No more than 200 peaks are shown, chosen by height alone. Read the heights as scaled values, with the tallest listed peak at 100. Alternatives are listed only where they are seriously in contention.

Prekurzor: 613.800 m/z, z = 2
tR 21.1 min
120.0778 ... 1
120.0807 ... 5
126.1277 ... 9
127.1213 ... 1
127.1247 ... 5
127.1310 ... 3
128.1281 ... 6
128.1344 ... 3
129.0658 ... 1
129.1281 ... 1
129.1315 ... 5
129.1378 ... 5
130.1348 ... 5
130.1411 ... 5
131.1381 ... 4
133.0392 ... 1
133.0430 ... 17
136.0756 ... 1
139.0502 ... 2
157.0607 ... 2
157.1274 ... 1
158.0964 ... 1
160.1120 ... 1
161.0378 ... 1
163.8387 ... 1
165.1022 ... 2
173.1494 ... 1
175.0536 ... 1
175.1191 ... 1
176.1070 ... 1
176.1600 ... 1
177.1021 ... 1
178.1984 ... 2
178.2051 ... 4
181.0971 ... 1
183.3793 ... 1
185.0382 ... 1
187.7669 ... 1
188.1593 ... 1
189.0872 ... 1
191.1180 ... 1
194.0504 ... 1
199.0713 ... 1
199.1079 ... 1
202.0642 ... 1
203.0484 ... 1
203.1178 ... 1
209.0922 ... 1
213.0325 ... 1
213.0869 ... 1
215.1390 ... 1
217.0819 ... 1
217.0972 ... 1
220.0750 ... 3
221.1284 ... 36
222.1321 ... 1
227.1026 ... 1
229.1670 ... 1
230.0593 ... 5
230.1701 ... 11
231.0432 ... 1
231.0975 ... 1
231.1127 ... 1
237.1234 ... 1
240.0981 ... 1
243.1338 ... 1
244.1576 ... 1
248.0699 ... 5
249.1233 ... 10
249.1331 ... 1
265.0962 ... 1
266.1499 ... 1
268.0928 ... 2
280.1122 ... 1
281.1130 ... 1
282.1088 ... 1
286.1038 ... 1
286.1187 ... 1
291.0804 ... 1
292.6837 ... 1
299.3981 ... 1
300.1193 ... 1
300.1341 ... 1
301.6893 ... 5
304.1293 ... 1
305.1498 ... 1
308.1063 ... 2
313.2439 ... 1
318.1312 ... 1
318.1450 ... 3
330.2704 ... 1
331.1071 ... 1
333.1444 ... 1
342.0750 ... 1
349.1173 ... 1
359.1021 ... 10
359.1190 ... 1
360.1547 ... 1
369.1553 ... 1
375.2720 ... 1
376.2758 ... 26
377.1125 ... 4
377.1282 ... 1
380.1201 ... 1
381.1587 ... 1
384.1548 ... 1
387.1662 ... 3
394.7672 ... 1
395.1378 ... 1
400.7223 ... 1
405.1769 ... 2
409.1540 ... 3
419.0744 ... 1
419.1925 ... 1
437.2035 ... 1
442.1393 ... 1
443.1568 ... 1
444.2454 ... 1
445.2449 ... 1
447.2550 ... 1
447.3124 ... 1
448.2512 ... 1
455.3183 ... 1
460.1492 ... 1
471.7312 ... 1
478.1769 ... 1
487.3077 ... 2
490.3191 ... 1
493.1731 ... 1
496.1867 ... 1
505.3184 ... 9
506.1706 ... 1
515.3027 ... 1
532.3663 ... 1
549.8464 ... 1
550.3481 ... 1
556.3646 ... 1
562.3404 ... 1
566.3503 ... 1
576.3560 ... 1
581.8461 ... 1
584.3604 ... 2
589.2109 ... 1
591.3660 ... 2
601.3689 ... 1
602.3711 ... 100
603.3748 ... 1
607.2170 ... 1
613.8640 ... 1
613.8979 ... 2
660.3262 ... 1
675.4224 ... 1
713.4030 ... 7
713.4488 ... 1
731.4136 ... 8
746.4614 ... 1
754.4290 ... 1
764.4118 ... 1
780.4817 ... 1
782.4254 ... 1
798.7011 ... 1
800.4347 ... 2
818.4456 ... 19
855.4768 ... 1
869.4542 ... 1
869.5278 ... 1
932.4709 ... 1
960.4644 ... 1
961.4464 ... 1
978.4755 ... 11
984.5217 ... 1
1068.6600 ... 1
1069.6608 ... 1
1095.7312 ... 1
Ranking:
1. TFC(+57.02)SEPEK(+229.16) [99%]
PTMs: carbamidomethylation on C3 and a TMT 6/10/11-plex tag on K8
Formula: C50[13C]4H84N11[15N]O18S
Cleavages seen: 6 of 7
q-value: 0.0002
Protein match: Ceruloplasmin (Cp, Q61147)
Protein positions: 237-244
Neutral mass: 1225.585 Da
Stretches of unproven order: T1-F2
Interpreted peaks: 120.0807 [immonium F], 126.1277 [tag reporter], 127.1213 [tag reporter], 127.1247 [tag reporter], 127.1310 [tag reporter], 128.1281 [tag reporter], 128.1344 [tag reporter], 129.1281 [tag reporter], 129.1315 [tag reporter], 129.1378 [tag reporter], 130.1348 [tag reporter], 130.1411 [tag reporter], 131.1381 [tag reporter], 133.0430 [immonium C(cam)], 189.0872 [int. SE-CO], 199.0713 [int. SE-H2O], 199.1079 [int. EP-CO], 209.0922 [int. EP-H2O], 217.0819 [int. SE], 220.0750 [int. C(+57.02)S-CO], 221.1284 [a(2)], 222.1321 [a(2) 13C], 227.1026 [int. EP], 230.0593 [int. C(+57.02)S-H2O], 230.1701 [intact tag], 231.1127 [b(2)-H2O], 248.0699 [int. C(+57.02)S], 249.1233 [b(2)], 280.1122 [int. FC(+57.02)-CO], 308.1063 [int. FC(+57.02)], 359.1021 [int. C(+57.02)SE-H2O], 376.2758 [y(1)], 377.1125 [int. C(+57.02)SE], 377.1282 [int. FC(+57.02)S-H2O], 381.1587 [a(3)], 395.1378 [int. FC(+57.02)S], 400.7223 [y(5)-H2O 2+], 409.1540 [b(3)], 478.1769 [b(4)-H2O], 487.3077 [y(2)-H2O], 496.1867 [b(4)], 505.3184 [y(2)], 584.3604 [y(3)-H2O], 602.3711 [y(3)], 603.3748 [y(3) 13C], 607.2170 [b(5)-H2O], 713.4030 [y(4)-H2O], 731.4136 [y(4)], 800.4347 [y(5)-H2O], 818.4456 [y(5)], 960.4644 [y(6)-H2O], 961.4464 [y(6)-NH3], 978.4755 [y(6)]

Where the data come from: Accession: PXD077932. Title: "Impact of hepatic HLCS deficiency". The sample analysed here came from Mus musculus. Sample details: run type: fraction series; material: liver; genotype: Hlcs floxed; time: 24 h fasted; tmt mix: eGFP-injected control and iCre-injected Hlcs liver knockout; fraction: 2. Proteins were cut into peptides with trypsin. Instrument = Orbitrap Fusion Lumos; fragmentation = HCD.